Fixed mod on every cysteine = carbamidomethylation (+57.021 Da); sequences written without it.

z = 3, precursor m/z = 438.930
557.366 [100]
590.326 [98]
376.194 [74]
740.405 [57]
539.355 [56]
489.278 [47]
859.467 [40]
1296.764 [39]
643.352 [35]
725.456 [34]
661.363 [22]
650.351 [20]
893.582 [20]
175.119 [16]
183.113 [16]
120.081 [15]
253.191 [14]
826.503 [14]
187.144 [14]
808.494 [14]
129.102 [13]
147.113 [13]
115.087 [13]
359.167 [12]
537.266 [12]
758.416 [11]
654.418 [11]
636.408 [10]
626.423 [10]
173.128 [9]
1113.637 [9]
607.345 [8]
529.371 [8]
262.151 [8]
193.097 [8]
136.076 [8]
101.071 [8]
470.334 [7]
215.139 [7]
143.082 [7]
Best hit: KLDIKVETVNR
Estimated confidence: 60%
Other candidates: another sequence or form 40%
Annotated peaks:
y1	175.119
y4	489.278
b7-H2O	808.494
b7	826.503

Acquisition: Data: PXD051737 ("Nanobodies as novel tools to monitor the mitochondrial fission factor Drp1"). Species sampled: Homo sapiens. The sample: strain: HEK293; material: cell lysate pull-down (bound fraction); extract: nanotrap immunoprecipitation. The enzyme used for digestion was trypsin. Tandem mass spectra were obtained on Q Exactive HF. Fragment peaks have been charge-reduced to 1+ wherever their charge could be determined.